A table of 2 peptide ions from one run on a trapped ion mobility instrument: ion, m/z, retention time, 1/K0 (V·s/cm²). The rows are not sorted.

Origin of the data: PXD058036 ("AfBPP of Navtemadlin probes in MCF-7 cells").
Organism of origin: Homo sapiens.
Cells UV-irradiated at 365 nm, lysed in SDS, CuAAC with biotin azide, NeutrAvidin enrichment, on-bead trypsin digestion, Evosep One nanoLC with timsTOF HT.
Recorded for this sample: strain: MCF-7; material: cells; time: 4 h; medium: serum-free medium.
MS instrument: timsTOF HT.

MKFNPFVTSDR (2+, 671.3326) RT 10.0 min; 1/K0 = 0.934
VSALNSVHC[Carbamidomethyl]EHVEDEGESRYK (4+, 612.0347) RT 6.2 min; 1/K0 = 0.860